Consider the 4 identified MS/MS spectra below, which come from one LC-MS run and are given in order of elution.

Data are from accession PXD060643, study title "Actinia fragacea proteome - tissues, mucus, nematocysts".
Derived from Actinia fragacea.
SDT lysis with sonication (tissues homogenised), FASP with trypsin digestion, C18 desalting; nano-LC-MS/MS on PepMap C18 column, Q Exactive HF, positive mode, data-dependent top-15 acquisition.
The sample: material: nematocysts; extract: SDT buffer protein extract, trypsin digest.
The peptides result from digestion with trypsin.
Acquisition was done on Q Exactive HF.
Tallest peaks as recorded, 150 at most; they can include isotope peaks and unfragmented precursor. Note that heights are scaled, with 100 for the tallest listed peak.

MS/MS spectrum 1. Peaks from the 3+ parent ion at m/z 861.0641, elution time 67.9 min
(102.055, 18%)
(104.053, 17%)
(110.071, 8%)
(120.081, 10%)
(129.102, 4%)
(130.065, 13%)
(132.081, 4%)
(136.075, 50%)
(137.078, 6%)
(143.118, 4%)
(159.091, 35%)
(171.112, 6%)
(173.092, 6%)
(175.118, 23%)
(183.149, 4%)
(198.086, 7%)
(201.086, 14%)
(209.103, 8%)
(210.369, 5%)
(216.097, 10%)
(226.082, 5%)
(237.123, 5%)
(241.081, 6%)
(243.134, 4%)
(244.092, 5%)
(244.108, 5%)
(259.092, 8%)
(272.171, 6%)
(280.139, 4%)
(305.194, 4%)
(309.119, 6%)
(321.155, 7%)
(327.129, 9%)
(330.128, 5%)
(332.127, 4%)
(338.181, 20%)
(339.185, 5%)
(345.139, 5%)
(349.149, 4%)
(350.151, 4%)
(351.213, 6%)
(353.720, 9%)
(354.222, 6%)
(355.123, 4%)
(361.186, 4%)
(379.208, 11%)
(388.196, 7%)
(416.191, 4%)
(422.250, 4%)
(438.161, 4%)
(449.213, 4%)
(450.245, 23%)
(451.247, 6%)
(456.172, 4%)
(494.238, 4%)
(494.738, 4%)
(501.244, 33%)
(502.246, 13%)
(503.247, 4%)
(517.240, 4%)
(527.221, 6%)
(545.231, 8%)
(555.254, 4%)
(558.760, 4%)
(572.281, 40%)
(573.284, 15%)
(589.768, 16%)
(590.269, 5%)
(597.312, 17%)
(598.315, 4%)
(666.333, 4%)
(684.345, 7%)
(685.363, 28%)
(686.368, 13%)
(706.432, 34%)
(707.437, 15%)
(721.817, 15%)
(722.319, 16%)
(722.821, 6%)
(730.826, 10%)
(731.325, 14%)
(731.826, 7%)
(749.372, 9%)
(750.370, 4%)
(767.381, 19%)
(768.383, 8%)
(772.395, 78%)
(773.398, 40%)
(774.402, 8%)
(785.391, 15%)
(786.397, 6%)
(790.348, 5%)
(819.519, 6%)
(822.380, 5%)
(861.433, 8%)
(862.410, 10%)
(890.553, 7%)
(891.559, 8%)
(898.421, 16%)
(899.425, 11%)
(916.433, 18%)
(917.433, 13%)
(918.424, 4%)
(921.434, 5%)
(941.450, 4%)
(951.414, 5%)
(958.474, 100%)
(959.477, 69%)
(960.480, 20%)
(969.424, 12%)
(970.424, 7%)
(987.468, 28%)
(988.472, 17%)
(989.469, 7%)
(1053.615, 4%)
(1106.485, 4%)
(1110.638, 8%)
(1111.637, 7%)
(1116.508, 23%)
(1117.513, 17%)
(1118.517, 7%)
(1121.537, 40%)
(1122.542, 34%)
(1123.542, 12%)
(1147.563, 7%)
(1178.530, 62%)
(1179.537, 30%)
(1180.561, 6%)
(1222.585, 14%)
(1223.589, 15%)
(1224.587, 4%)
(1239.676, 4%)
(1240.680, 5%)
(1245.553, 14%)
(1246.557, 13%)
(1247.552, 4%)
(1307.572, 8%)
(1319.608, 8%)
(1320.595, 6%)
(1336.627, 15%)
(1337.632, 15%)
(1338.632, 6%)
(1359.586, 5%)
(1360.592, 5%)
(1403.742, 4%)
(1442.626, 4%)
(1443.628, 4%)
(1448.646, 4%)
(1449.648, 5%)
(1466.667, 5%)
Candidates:
* AVAHAFSTMAEENTYWSLAYYR 99%
Share of listed intensity explained: 75%; Cleavages seen: 19 of 21; From protein: Failed axon connections homolog (LOC116292858, A0A6P8HM51); Location: 151-172
Assigned peaks: imm E at 102.055 | imm M at 104.053 | imm H at 110.071 | imm F at 120.081 | imm Y at 136.075 | imm Y iso1 at 137.078 | a2 at 143.118 | imm W at 159.091 | b2 at 171.112 | int(AE-CO) at 173.092 | y1 at 175.118 | int(NT-H2O) at 198.086 | int(AE) at 201.086 | int(AH) at 209.103 | int(NT) at 216.097 | int(EN-H2O) at 226.082 | int(EE-H2O) at 241.081 | int(EN) at 244.092 | int(EE) at 259.092 | int(AHA) at 280.139 | y2-NH3 at 321.155 | int(ENT-H2O) at 327.129 | int(AEE) at 330.128 | int(MAE) at 332.127 | y2 at 338.181 | y2 iso1 at 339.185 | int(ENT) at 345.139 | int(YW) at 350.151 | a4 at 351.213 | b4 at 379.208 | a5 at 422.250 | b5 at 450.245 | b5 iso1 at 451.247 | b10 2+ at 494.238 | b10 2+ iso1 at 494.738 | y3 at 501.244 | y3 iso1 at 502.246 | y3 iso2 at 503.247 | y4-NH3 at 555.254 | b11 2+ at 558.760 | y4 at 572.281 | y4 iso1 at 573.284 | b6 at 597.312 | b6 iso1 at 598.315 | b7-H2O at 666.333 | b7 at 684.345 | y5 at 685.363 | y5 iso1 at 686.368 | b14-H2O 2+ at 721.817 | b14-NH3 2+ at 722.319 | b14-NH3 2+ iso1 at 722.821 | b14 2+ at 730.826 | b14 2+ iso1 at 731.325 | b14 2+ iso2 at 731.826 | b8-H2O at 767.381 | b8-H2O iso1 at 768.383 | y6 at 772.395 | y6 iso1 at 773.398 | y6 iso2 at 774.402 | b8 at 785.391 | b8 iso1 at 786.397 | b9-H2O at 898.421 | b9-H2O iso1 at 899.425 | b9 at 916.433 | b9 iso1 at 917.433 | y7-NH3 at 941.450 | y7 at 958.474 | a10 at 959.477 | a10 iso1 at 960.480 | b10 at 987.468 | b10 iso1 at 988.472 | b10 iso2 at 989.469 | b11 at 1116.508 | b11 iso1 at 1117.513 | b11 iso2 at 1118.517 | y8 at 1121.537 | y8 iso1 at 1122.542 | y8 iso2 at 1123.542 | y9 at 1222.585 | y9 iso1 at 1223.589 | y9 iso2 at 1224.587 | b12 at 1245.553 | b12 iso1 at 1246.557 | b12 iso2 at 1247.552 | y10-NH3 at 1319.608 | y10 at 1336.627 | y10 iso1 at 1337.632 | y10 iso2 at 1338.632 | b13 at 1359.586 | b13 iso1 at 1360.592 | b14-H2O at 1442.626 | b14-NH3 at 1443.628 | y11-NH3 at 1448.646 | y11-NH3 iso1 at 1449.648

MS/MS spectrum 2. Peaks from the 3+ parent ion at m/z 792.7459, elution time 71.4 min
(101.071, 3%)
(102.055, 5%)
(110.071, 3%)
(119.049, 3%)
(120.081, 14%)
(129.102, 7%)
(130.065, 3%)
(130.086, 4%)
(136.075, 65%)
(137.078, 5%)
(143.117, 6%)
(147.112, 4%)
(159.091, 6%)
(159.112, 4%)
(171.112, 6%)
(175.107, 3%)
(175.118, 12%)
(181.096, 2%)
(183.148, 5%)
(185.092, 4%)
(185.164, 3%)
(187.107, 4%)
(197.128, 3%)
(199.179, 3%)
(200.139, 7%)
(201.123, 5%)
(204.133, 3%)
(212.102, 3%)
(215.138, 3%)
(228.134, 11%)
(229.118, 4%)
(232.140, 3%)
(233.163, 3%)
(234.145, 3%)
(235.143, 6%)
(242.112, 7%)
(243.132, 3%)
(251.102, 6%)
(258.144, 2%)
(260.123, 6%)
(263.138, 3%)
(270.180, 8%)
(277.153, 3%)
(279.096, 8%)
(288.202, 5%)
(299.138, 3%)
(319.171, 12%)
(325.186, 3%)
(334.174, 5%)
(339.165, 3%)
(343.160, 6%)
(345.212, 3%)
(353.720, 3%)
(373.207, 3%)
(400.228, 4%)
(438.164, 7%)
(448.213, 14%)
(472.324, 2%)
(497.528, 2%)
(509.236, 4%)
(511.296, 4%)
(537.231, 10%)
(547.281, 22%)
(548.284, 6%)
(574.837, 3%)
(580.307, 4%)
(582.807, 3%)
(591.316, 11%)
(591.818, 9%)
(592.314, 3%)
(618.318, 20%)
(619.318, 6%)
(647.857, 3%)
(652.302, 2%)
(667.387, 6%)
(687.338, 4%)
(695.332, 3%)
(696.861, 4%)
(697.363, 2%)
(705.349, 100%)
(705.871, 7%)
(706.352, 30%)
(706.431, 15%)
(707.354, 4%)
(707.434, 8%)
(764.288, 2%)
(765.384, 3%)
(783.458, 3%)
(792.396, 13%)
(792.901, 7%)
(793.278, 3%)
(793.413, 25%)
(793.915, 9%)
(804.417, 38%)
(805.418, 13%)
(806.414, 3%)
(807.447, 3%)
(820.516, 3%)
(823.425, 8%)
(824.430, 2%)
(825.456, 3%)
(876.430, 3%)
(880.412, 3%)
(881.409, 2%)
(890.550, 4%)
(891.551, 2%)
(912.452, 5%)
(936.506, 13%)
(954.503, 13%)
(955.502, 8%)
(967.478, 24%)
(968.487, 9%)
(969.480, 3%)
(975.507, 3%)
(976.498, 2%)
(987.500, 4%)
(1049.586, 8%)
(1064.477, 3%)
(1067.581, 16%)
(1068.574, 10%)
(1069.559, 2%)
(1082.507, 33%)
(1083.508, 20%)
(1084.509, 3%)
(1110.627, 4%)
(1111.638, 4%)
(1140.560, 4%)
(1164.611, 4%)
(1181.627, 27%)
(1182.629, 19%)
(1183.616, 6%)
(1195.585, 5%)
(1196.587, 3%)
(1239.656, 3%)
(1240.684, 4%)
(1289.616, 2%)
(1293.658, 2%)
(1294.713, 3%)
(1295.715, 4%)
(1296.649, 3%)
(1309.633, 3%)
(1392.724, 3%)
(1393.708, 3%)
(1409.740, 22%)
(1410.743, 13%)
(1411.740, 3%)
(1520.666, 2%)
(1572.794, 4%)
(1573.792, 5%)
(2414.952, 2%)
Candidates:
* LGVFLHGTELNIDYVSAVESGR 99%
Share of listed intensity explained: 67%; Cleavages seen: 17 of 21; From protein: Aminopeptidase W07G4.4 (LOC116302420, A0A6P8IMG4); Location: 154-175
Assigned peaks: imm E at 102.055 | imm H at 110.071 | imm F at 120.081 | imm Y at 136.075 | imm Y iso1 at 137.078 | a2 at 143.117 | int(VS-CO) at 159.112 | b2 at 171.112 | y1 at 175.118 | int(VS) at 187.107 | int(LN-CO) at 200.139 | int(ID-CO) at 201.123 | int(EL-CO) at 215.138 | int(LN) at 228.134 | int(ID) at 229.118 | y2 at 232.140 | int(YV-CO) at 235.143 | int(EL) at 243.132 | int(DY-CO) at 251.102 | int(VSA) at 258.144 | int(YV) at 263.138 | b3 at 270.180 | int(DY) at 279.096 | y3 at 319.171 | int(NID) at 343.160 | y4 at 448.213 | y5 at 547.281 | y5 iso1 at 548.284 | b11-NH3 2+ at 582.807 | b11 2+ at 591.316 | b11 2+ iso1 at 591.818 | b11 2+ iso2 at 592.314 | y6 at 618.318 | y6 iso1 at 619.318 | b12 2+ at 647.857 | b6 at 667.387 | y7-H2O at 687.338 | b13-NH3 2+ at 696.861 | b13-NH3 2+ iso1 at 697.363 | y7 at 705.349 | y7 iso1 at 706.352 | y7 iso2 at 707.354 | y8 at 804.417 | y8 iso1 at 805.418 | b8-H2O at 807.447 | b8 at 825.456 | b9 at 954.503 | b9 iso1 at 955.502 | y9 at 967.478 | y9 iso1 at 968.487 | b10 at 1067.581 | y10 at 1082.507 | y10 iso1 at 1083.508 | y10 iso2 at 1084.509 | b11-NH3 at 1164.611 | b11 at 1181.627 | b11 iso1 at 1182.629 | y11 at 1195.585 | y11 iso1 at 1196.587 | b12 at 1294.713 | b12 iso1 at 1295.715 | y12 at 1309.633 | b13-NH3 at 1392.724 | b13 at 1409.740 | b13 iso1 at 1410.743 | b13 iso2 at 1411.740 | b14 at 1572.794 | b14 iso1 at 1573.792

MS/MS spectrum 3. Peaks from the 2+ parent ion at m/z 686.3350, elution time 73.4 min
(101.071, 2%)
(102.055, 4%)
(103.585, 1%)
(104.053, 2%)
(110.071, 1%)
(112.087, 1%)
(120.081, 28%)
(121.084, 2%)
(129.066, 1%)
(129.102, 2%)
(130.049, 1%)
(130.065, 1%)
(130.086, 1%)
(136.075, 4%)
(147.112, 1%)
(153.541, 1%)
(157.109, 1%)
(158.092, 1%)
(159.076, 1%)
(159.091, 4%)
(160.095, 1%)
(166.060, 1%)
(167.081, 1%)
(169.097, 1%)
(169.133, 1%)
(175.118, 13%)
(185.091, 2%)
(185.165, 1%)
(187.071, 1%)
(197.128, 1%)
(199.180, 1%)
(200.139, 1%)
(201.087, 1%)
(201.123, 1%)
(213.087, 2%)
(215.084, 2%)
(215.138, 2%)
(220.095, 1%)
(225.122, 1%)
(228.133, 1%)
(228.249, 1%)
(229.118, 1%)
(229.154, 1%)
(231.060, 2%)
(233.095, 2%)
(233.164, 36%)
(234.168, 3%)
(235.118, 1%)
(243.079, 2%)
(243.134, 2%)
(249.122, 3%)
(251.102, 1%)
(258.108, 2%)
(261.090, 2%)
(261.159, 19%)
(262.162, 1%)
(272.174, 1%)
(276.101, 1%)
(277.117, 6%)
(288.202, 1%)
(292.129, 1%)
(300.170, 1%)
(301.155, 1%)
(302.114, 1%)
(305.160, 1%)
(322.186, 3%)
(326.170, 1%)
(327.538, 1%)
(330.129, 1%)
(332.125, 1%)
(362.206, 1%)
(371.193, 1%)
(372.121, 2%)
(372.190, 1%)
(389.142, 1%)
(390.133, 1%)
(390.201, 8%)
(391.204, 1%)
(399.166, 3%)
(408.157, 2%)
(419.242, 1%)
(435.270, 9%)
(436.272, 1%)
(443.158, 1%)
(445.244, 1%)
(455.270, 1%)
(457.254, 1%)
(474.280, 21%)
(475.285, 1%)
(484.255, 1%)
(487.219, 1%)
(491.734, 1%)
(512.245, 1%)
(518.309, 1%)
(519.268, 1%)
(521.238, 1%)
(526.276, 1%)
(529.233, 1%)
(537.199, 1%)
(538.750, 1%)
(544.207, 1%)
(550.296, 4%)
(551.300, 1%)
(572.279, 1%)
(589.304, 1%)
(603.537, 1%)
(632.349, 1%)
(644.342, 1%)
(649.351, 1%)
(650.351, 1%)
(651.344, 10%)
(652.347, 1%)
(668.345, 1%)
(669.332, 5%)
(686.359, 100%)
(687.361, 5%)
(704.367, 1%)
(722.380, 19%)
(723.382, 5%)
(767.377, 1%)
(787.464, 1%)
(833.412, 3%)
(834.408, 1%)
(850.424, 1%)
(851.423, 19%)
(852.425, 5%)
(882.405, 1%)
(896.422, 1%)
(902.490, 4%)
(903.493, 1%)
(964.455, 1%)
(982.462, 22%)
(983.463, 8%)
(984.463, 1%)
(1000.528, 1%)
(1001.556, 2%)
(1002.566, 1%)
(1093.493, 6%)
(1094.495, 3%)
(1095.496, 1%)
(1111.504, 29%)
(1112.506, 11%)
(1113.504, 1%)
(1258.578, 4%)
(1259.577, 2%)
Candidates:
* LFEMEATDLFR 99%
Share of listed intensity explained: 59%; Cleavages seen: 10 of 10; From protein: EH domain-containing protein 3-like (LOC116288121, A0A6P8H2U9); Location: 270-280
Assigned peaks: imm E at 102.055 | imm M at 104.053 | imm R-NH3 at 112.087 | imm F at 120.081 | imm F iso1 at 121.084 | y1-H2O at 157.109 | y1-NH3 at 158.092 | y1 at 175.118 | int(EA) at 201.087 | int(DL-CO) at 201.123 | int(DL) at 229.118 | int(EM-CO) at 233.095 | a2 at 233.164 | a2 iso1 at 234.168 | int(EM-H2O) at 243.079 | int(FE-CO) at 249.122 | int(EM) at 261.090 | b2 at 261.159 | b2 iso1 at 262.162 | int(FE) at 277.117 | y2-NH3 at 305.160 | y2 at 322.186 | int(MEA) at 332.125 | a3 at 362.206 | int(EME-H2O) at 372.121 | b3-H2O at 372.190 | int(EME) at 390.133 | b3 at 390.201 | b3 iso1 at 391.204 | int(FEM) at 408.157 | y3 at 435.270 | y3 iso1 at 436.272 | y8 2+ at 491.734 | b4 at 521.238 | int(FEME) at 537.199 | y4 at 550.296 | y4 iso1 at 551.300 | y5 at 651.344 | y5 iso1 at 652.347 | y6-H2O at 704.367 | y6 at 722.380 | y6 iso1 at 723.382 | y7-H2O at 833.412 | y7-H2O iso1 at 834.408 | y7 at 851.423 | y7 iso1 at 852.425 | y8-H2O at 964.455 | y8 at 982.462 | y8 iso1 at 983.463 | y8 iso2 at 984.463 | y9-H2O at 1093.493 | y9-H2O iso1 at 1094.495 | y9-H2O iso2 at 1095.496 | y9 at 1111.504 | y9 iso1 at 1112.506 | y9 iso2 at 1113.504 | y10 at 1258.578 | y10 iso1 at 1259.577

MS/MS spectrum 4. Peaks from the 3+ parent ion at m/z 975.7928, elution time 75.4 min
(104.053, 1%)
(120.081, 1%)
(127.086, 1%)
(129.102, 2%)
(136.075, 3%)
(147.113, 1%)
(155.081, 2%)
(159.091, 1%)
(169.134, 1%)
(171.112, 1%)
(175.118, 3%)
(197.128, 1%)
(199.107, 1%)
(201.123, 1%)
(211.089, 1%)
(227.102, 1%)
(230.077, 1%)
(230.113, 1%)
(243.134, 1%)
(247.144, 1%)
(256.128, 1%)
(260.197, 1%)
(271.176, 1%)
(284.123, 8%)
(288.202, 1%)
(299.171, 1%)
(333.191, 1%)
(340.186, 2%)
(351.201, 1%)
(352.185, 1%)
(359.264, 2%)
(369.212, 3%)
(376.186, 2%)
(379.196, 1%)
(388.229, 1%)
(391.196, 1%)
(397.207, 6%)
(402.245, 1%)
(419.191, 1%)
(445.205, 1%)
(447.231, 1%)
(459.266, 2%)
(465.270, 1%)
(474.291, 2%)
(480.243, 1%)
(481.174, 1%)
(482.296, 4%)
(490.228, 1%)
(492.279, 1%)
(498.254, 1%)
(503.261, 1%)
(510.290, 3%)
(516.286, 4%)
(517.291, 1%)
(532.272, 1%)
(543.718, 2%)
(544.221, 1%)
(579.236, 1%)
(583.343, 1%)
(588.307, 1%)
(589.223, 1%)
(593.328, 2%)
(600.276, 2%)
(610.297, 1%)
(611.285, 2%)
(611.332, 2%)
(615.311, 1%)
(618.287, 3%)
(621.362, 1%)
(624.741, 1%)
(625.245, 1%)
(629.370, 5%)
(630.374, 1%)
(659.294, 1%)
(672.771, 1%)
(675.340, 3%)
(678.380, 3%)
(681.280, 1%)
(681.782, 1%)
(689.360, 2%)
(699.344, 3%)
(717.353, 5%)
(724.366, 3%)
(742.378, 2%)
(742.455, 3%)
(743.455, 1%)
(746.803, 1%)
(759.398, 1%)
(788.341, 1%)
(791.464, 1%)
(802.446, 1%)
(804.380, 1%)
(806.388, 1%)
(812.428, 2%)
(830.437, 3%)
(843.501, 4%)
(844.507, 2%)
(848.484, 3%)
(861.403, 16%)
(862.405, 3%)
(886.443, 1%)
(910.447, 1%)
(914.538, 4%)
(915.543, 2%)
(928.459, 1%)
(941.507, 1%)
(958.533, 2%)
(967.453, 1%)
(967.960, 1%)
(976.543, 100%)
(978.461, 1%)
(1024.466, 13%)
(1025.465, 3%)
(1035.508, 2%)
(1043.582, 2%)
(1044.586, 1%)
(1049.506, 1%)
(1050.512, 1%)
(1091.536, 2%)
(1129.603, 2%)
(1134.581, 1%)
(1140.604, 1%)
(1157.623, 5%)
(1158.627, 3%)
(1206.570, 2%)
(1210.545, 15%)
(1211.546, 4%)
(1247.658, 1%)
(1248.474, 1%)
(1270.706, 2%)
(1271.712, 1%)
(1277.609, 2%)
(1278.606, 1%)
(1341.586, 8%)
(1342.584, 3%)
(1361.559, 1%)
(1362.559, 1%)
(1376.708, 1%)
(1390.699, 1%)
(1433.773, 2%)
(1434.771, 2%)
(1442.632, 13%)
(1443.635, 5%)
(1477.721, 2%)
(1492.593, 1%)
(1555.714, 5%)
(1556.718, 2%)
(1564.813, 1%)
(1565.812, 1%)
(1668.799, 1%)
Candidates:
* DNSKDVEDNC[Carbamidomethyl]ALMYLNEATLLNNLR 99%
Share of listed intensity explained: 19%; Cleavages seen: 19 of 24; From protein: Unconventional myosin-VI-like isoform X1 (LOC116306798, A0A6P8J413); Location: 54-78
Assigned peaks: imm M at 104.053 | imm Y at 136.075 | y1 at 175.118 | b2 at 230.077 | y2-NH3 at 271.176 | y2 at 288.202 | int(YLN) at 391.196 | y3 at 402.245 | b4 at 445.205 | y4 at 516.286 | y4 iso1 at 517.291 | b10 2+ at 589.223 | b11 2+ at 624.741 | b11 2+ iso1 at 625.245 | y5 at 629.370 | y5 iso1 at 630.374 | b6 at 659.294 | b12-NH3 2+ at 672.771 | b12 2+ at 681.280 | b12 2+ iso1 at 681.782 | y6 at 742.455 | y6 iso1 at 743.455 | b13 2+ at 746.803 | b7 at 788.341 | y14-H2O 2+ at 830.437 | y7 at 843.501 | y7 iso1 at 844.507 | y8 at 914.538 | y8 iso1 at 915.543 | y9 at 1043.582 | y9 iso1 at 1044.586 | y10-NH3 at 1140.604 | y10 at 1157.623 | y10 iso1 at 1158.627 | b11 at 1248.474 | y11 at 1270.706 | y11 iso1 at 1271.712 | b12 at 1361.559 | b12 iso1 at 1362.559 | y12 at 1433.773 | y12 iso1 at 1434.771 | b13 at 1492.593 | y13 at 1564.813 | y13 iso1 at 1565.812
Probable co-eluting peptide: GPELLTM[Oxidation]WFGESEANVR (2+, m/z 976.46): b2 at 155.081 | b3 at 284.123 | y3 at 388.229 | b4 at 397.207 | y4 at 459.266 | b5 at 510.290 | y5 at 588.307 | y6 at 675.340 | y7 at 804.380 | y8 at 861.403 | y11 at 1341.586 | y12 at 1442.632 | y13 at 1555.714 | y14 at 1668.799